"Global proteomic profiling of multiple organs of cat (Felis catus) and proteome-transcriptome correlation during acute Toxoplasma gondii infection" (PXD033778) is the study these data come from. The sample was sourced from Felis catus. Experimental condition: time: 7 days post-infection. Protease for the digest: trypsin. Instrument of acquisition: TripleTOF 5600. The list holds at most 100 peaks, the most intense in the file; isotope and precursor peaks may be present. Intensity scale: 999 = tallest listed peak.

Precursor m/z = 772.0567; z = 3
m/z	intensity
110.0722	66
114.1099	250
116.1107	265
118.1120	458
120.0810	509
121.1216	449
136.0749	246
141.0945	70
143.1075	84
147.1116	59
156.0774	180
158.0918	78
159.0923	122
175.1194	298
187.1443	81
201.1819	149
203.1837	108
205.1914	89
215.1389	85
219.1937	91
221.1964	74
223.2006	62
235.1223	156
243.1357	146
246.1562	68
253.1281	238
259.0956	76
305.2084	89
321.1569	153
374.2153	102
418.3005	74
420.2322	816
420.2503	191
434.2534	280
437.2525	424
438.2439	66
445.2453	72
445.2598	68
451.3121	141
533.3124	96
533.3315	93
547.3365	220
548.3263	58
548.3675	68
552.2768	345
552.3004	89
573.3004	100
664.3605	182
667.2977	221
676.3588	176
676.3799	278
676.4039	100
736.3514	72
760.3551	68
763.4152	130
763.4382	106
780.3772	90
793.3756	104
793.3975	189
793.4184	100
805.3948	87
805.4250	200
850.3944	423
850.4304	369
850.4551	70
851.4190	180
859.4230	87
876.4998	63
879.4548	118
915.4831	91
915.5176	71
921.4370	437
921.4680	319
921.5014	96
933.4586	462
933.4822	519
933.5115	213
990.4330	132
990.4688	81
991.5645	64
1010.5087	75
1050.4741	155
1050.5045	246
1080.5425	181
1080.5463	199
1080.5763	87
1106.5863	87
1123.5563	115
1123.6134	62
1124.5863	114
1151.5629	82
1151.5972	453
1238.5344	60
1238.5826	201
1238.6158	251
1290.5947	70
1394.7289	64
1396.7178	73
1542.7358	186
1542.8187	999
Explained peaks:
| m/z | ion |
|---|---|
| 114.1099 | reporter ion |
| 116.1107 | reporter ion |
| 118.1120 | reporter ion |
| 121.1216 | reporter ion |
| 136.0749 | Imm-Y |
| 158.0918 | y1-NH3 |
| 175.1194 | y1 |
| 246.1562 | y2 |
| 374.2153 | y4 |
| 434.2534 | b1 |
| 445.2453 | y5 |
| 547.3365 | b2 |
| 573.3004 | y6 |
| 676.3799 | b3 |
| 793.3975 | y8 |
| 805.4250 | b4 |
| 850.4304 | y9 |
| 915.4831 | b5-H2O |
| 921.4680 | y10 |
| 933.4822 | b5 |
| 1050.5045 | y11 |
| 1080.5463 | b6 |
| 1151.5972 | b7 |
Top candidate: [+304.2054]-ELEEQFALEAGGYQAGAAR (0.99)
Monoisotopic mass: 2313.1544 Da
Mass error: -2.6 ppm
Matched intensity: 32%
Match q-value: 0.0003
Source protein: Peripherin (PRPH, A0ABI7ZKE3)
Protein positions: 393-411
Residues the ladder does not order: G12-Y13, G16-A17